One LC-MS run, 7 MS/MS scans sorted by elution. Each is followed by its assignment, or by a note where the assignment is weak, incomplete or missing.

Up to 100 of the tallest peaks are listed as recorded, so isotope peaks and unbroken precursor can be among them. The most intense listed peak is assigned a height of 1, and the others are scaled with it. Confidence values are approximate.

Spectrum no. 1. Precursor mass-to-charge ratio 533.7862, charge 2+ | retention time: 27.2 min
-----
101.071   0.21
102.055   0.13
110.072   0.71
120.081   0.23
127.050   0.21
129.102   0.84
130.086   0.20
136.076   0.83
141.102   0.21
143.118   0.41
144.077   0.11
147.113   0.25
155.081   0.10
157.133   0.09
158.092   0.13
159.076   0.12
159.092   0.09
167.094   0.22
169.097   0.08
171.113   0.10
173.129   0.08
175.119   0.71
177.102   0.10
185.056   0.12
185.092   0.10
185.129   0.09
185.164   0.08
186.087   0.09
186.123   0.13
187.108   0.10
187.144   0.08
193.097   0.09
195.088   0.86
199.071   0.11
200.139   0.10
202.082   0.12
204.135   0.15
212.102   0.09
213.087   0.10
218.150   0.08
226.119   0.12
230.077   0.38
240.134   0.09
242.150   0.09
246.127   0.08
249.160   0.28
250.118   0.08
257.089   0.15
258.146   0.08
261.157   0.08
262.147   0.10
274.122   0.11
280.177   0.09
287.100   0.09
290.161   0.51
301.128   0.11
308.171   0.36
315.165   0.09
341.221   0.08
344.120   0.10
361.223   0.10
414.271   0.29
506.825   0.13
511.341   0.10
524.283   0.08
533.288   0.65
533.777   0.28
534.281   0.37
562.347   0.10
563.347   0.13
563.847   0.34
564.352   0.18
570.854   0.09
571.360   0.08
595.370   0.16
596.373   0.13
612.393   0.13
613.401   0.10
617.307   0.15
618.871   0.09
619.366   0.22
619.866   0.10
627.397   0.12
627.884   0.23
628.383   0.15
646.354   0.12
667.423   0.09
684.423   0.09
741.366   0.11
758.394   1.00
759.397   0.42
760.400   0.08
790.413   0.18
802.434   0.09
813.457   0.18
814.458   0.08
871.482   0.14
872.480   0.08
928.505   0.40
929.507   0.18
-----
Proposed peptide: HGIPTAQWR isolated at M+1
Estimated confidence: 0.95
Could also be: nothing close
Protein match: Trifunctional purine biosynthetic protein adenosine-3 (GART, F6UW37); Taxon: Equus caballus
Ion assignments:
758.394 y6
195.088 b2
110.072 immonium H
175.119 y1
533.288 precursor++
290.161 b3-H2O
759.397 y6 M+1
928.505 y8
308.171 b3
167.094 a2
101.071 immonium Q
929.507 y8 M+1
871.482 y7
158.092 y1-NH3
741.366 y6-NH3
280.177 a3
159.092 immonium W
872.480 y7 M+1
760.400 y6 M+2
524.283 precursor-H2O++

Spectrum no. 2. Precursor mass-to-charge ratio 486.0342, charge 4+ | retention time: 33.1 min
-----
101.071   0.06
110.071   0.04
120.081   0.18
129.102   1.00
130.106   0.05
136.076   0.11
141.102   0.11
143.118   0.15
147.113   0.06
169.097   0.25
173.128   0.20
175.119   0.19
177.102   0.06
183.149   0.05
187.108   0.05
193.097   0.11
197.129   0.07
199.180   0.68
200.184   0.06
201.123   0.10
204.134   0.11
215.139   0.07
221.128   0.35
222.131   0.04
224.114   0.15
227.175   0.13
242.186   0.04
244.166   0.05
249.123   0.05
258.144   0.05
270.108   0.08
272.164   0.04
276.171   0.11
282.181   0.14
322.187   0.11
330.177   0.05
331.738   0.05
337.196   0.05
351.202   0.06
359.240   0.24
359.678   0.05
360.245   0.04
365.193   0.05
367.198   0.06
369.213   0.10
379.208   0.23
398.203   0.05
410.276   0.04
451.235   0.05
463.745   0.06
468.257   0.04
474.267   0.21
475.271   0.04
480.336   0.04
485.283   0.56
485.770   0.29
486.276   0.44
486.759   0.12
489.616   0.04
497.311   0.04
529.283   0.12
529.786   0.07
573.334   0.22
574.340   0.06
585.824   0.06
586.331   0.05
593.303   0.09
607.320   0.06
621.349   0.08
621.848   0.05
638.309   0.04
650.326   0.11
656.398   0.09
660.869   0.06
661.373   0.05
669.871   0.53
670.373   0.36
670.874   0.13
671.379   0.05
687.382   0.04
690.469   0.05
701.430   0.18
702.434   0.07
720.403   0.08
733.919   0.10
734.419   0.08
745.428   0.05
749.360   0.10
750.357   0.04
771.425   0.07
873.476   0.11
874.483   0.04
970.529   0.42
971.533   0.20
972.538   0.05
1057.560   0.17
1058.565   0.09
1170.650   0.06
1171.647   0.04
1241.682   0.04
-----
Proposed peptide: LITFKPALSPD[+57.0215]KVDALR
Estimated confidence: 0.75
Could also be: nothing close
Ion assignments:
199.180 a2
669.871 y12++
970.529 y8
670.373 y12++ M+1
359.240 y3
573.334 y5
474.267 y4
971.533 y8 M+1
175.119 y1
120.081 immonium F
701.430 y6
1057.560 y9
282.181 internal-PAL
670.874 y12++ M+2
227.175 b2
529.283 y9++
873.476 y7
369.213 internal-PALS
733.919 y13++
1058.565 y9 M+1
734.419 y13++ M+1
621.349 y11++
529.786 y9++ M+1
702.434 y6 M+1
200.184 a2 M+1
1170.650 y10
574.340 y5 M+1
660.869 y12-H2O++
585.824 y10++
661.373 y12-H2O++ M+1
398.203 internal-PD[+57.0215]K
621.848 y11++ M+1
586.331 y10++ M+1
972.538 y8 M+2
671.379 y12++ M+3
874.483 y7 M+1
360.245 y3 M+1
489.616 y13+++
1171.647 y10 M+1
638.309 internal-PALSPD[+57.0215]
410.276 internal-KPAL
1241.682 y11
475.271 y4 M+1

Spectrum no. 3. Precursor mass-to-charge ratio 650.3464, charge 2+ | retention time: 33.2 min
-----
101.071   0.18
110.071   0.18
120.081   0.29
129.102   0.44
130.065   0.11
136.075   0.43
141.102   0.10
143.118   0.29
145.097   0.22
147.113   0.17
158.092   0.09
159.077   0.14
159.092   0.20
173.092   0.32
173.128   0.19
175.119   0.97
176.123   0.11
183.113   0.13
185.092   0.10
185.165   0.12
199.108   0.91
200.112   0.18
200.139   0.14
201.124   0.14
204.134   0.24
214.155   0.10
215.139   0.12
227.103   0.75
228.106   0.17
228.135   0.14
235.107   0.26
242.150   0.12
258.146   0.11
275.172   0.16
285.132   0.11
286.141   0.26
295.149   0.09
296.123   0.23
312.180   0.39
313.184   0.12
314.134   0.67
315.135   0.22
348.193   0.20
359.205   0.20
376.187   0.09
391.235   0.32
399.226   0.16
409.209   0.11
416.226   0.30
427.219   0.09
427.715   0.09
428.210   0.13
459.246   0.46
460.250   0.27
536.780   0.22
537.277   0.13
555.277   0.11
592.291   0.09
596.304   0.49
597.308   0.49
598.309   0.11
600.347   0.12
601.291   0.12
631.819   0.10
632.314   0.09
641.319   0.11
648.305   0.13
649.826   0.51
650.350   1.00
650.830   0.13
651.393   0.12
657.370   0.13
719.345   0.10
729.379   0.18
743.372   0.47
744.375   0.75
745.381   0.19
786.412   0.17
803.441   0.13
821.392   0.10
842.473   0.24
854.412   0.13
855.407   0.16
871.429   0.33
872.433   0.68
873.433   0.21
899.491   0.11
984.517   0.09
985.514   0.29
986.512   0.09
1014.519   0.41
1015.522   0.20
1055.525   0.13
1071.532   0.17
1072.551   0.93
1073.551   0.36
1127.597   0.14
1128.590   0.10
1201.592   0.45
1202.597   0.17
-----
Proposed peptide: none found

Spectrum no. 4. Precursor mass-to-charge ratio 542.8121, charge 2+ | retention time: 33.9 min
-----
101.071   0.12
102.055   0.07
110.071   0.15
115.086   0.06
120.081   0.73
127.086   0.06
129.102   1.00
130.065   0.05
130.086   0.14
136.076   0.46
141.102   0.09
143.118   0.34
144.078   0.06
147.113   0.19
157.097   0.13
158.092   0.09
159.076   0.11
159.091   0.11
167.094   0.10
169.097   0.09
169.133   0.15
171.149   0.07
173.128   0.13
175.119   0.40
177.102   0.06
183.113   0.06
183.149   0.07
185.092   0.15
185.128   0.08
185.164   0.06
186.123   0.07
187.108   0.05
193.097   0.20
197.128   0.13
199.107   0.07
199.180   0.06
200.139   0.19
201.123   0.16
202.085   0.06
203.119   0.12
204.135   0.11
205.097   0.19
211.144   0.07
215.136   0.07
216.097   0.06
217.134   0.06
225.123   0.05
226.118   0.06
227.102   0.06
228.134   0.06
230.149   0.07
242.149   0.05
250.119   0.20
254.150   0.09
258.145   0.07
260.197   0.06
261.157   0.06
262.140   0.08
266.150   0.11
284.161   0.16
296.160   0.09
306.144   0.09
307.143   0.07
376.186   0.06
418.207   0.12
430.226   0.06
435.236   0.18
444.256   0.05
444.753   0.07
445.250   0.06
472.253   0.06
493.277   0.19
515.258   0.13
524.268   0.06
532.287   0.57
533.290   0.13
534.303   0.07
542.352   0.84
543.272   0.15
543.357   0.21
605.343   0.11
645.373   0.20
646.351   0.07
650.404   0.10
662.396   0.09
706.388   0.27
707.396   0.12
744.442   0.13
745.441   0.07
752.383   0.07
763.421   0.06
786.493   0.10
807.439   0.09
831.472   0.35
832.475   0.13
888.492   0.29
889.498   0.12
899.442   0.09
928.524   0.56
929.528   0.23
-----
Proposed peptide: [+57.0215]-VPSVLPPYR
Estimated confidence: 0.90
Could also be: nothing close
Protein match: Transcobalamin-2 (TCN2, A0A9L0TR27); Taxon: Equus caballus
Ion assignments:
129.102 a1
532.287 y4
928.524 y8
136.076 immonium Y
175.119 y1
831.472 y7
929.528 y8 M+1
645.373 y5
435.236 y3
284.161 internal-PSV
832.475 y7 M+1
744.442 y6
515.258 y4-NH3
157.097 b1
533.290 y4 M+1
418.207 y3-NH3
266.150 internal-PSV-H2O
254.150 b2
158.092 y1-NH3
745.441 y6 M+1

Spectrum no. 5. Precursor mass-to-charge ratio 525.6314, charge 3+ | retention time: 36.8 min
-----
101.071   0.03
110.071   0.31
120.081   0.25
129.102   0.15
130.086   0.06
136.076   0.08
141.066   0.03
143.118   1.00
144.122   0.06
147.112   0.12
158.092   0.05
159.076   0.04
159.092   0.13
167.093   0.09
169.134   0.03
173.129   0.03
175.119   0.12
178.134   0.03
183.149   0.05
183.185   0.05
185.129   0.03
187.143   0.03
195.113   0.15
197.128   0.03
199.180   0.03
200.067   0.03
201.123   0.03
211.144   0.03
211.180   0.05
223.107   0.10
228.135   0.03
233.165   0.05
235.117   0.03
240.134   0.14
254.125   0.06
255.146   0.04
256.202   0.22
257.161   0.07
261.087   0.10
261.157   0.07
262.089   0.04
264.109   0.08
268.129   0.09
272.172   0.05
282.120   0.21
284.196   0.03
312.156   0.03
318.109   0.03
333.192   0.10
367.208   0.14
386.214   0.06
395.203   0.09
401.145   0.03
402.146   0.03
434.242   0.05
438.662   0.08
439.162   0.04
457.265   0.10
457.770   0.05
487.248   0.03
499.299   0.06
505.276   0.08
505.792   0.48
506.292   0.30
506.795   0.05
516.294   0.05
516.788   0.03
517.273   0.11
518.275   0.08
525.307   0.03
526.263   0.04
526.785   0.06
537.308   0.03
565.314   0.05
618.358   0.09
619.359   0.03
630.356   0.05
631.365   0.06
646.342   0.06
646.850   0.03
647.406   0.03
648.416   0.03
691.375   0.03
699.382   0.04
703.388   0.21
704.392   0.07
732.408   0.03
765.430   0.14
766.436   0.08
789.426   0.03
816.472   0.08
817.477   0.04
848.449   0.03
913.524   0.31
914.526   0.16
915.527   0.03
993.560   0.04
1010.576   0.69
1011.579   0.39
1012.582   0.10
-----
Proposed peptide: [+57.0215]-ILSGHPPLGFLNPR
Estimated confidence: 0.90
Could also be: nothing close
Protein match: Tripeptidyl-peptidase 1 (TPP1, F6TJX5); Taxon: Equus caballus
Ion assignments:
143.118 a1
1010.576 y9
505.792 y9++
1011.579 y9 M+1
110.071 immonium H
913.524 y8
506.292 y9++ M+1
120.081 immonium F
256.202 a2
703.388 y6
282.120 internal-SGH
914.526 y8 M+1
195.113 internal-PP
175.119 y1
1012.582 y9 M+2
457.265 y8++
395.203 internal-LSGH
816.472 y7
264.109 internal-SGH-H2O
261.157 internal-FL
704.392 y6 M+1
646.342 y12++
144.122 a1 M+1
386.214 y3
499.299 y4
506.795 y9++ M+2
565.314 b5
272.172 y2
457.770 y8++ M+1
183.149 internal-PL-CO
158.092 y1-NH3
233.165 internal-FL-CO
817.477 y7 M+1
255.146 y2-NH3
915.527 y8 M+2
201.123 internal-LS
173.129 internal-LS-CO
211.144 internal-PL
235.117 internal-HP
284.196 b2
228.135 internal-LN

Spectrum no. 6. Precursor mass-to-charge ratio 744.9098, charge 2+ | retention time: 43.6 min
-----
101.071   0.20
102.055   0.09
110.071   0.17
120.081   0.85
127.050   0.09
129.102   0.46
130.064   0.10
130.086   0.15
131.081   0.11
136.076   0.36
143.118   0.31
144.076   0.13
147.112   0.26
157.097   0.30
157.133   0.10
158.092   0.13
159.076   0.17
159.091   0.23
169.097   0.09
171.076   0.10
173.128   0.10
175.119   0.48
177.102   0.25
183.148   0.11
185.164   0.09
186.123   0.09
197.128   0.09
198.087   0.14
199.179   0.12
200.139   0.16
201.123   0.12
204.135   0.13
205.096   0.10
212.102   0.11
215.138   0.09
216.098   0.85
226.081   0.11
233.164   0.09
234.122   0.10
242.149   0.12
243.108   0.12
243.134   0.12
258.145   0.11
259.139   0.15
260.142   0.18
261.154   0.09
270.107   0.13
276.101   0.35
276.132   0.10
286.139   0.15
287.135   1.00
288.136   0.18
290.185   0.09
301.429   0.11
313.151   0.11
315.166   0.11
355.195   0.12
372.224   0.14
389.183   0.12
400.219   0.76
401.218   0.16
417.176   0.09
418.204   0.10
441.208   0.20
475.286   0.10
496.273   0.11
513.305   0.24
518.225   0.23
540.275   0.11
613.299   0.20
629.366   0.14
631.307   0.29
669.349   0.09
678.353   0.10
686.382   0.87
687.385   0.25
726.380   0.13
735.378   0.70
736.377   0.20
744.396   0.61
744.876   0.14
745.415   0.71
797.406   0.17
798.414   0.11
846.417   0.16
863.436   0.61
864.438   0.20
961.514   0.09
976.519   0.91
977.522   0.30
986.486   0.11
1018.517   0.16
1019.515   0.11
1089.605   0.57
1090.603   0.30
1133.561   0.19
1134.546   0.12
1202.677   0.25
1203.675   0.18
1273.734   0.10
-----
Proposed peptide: [+57.0215]-TGALLLQGFIQDR
Estimated confidence: 0.85
Could also be: nothing close
Protein match: Apoptosis regulator BAX (BAX, F6YGW2); Taxon: Equus caballus
Ion assignments:
287.135 b3
976.519 y8
216.098 b2
120.081 immonium F
400.219 b4
735.378 y6
863.436 y7
1089.605 y9
175.119 y1
977.522 y8 M+1
1090.603 y9 M+1
177.102 internal-GF-CO
1202.677 y10
513.305 b5
864.438 y7 M+1
101.071 immonium Q
736.377 y6 M+1
1203.675 y10 M+1
288.136 b3 M+1
159.076 b1
846.417 y7-NH3
401.218 b4 M+1
259.139 a3
198.087 b2-H2O
372.224 a4
158.092 y1-NH3
242.149 internal-LQ
131.081 a1
678.353 y5
1273.734 y11
418.204 y3
205.096 internal-GF

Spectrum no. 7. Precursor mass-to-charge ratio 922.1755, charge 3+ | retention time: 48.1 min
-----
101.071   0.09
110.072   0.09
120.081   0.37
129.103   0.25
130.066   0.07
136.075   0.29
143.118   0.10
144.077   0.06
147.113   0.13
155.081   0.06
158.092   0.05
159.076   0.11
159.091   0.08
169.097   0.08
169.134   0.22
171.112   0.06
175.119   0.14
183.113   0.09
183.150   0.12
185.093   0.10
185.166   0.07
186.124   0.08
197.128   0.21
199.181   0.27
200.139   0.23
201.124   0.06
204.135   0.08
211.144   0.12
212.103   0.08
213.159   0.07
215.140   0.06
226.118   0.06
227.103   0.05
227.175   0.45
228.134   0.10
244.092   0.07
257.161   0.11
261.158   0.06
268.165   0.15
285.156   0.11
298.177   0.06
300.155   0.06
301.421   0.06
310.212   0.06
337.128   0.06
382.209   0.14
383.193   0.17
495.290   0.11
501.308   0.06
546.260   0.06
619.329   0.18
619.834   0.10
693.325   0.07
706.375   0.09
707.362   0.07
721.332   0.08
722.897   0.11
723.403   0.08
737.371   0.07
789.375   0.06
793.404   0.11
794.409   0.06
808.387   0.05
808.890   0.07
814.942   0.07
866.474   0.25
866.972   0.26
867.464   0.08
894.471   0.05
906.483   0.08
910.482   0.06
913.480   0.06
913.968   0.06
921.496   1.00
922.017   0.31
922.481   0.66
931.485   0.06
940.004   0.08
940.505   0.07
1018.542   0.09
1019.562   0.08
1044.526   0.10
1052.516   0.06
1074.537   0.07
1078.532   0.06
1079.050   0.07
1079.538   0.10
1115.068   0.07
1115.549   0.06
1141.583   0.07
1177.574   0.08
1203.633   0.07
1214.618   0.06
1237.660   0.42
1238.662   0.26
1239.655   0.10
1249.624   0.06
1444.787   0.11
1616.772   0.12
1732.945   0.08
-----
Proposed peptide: LLLPVADYFPGVQLPPHLSPFVSEK isolated at M+1
Estimated confidence: 0.90
Could also be: nothing close
Protein match: Pescadillo homolog (PES1, F6RB00); Taxon: Equus caballus
Ion assignments:
227.175 b2
1237.660 y11
120.081 immonium F
136.075 immonium Y
199.181 a2
1238.662 y11 M+1
866.972 y16++ M+1
866.474 y16++
129.103 y1-H2O
619.329 y11++
383.193 internal-PVAD
268.165 internal-PVA
382.209 internal-PGVQ
147.113 y1
495.290 internal-PGVQL
285.156 internal-GVQ
793.404 y7
619.834 y11++ M+1
1239.655 y11 M+2
101.071 immonium Q
110.072 immonium H
706.375 y6
906.483 y8
940.004 y17++
940.505 y17++ M+1
693.325 internal-PVADYF
1079.050 y19++
1203.633 y22-H2O++
130.066 y2-NH3++
310.212 internal-LPV
298.177 internal-LSP
931.485 y17-NH3++
794.409 y7 M+1

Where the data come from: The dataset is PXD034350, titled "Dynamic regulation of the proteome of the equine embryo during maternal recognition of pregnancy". The sample was sourced from Equus caballus. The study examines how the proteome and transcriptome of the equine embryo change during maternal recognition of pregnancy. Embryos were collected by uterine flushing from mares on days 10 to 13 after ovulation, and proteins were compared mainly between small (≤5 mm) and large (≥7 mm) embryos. Conditions of this sample: material: embryo (conceptus). For digestion, trypsin was used. Precursors were fragmented using HCD; instrument: Q Exactive HF.